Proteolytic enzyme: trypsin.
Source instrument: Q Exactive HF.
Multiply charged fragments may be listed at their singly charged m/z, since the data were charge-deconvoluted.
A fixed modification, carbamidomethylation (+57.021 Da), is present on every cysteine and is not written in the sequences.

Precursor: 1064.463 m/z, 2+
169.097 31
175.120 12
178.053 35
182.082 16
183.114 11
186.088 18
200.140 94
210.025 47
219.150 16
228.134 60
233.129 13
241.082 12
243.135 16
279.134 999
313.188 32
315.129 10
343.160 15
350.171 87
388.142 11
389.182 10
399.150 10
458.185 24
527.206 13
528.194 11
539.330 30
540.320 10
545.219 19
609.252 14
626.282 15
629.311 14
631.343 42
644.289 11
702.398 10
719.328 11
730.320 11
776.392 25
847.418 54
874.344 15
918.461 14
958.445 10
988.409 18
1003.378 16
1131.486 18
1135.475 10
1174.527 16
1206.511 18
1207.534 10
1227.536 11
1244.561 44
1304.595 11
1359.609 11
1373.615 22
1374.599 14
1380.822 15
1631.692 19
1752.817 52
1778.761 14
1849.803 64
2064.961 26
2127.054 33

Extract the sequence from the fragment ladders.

The precursor sits at m/z 1064.463 with charge 2+, so the neutral mass is 2126.911 Da.

With water plus a proton (19.018) as the starting point, the y ladder from the C-terminus reads:
y1 182.082: +163.064 = Y
y2 279.134: +97.052 = P
y3 350.171: +71.037 = A
y5 626.282: +276.111 = a gap, perhaps E + F
Remaining mass between the last y ion and MH+: 1501.64 = residues not identified by this step

b ladder from the N-terminus, baseline proton = 1.007:
b2 228.134: +227.127 = a gap, perhaps A + R, or L/I + N, or Q + V
b3 343.160: +115.026 = D
b4 458.185: +115.025 = D
b5 545.219: +87.034 = S
b6 644.289: +99.070 = V
b8 874.344: +230.055 = a gap consistent with D + D
b9 1003.378: +129.034 = E
b10 1131.486: +128.108 = K
b11 1244.561: +113.075 = L/I
b12 1373.615: +129.054 = E
b14 1631.692: +258.077 = a gap consistent with E + E
b15 1778.761: +147.069 = F
b16 1849.803: +71.042 = A
From the last b ion to the whole peptide (MH+ - H2O): 260.11 = a gap, perhaps L/I + M(+15.99), or P + Y

b 1373.615 plus y 626.282 differs from the neutral mass plus two protons by 129.03 = E
b 1631.692 plus y 626.282 differs from the neutral mass plus two protons by 129.05 = E

Reading, N- to C-terminus: <227.127>DDSV<230.055>EKLEEEFAPY (unresolved stretches are given as masses). Any L could be I.

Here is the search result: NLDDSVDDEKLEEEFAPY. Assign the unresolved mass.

227.127: NL, 227.127 by calculation
230.055: DD, 230.054 by calculation
Whole peptide: calculated 2126.917 Da, measured 2126.911.

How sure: 99%
Explained peaks:
169.10	int(AP)
182.08	y1
200.14	a2
228.13	b2
243.14	int(LE)
279.13	y2
343.16	b3
350.17	y3
458.19	b4
527.21	b5-H2O
528.19	b5-NH3
545.22	b5
626.28	y5
644.29	b6
874.34	b8
1003.38	b9
1131.49	b10
1227.54	b11-NH3
1244.56	b11
1373.62	b12
1631.69	b14
1778.76	b15
1849.80	b16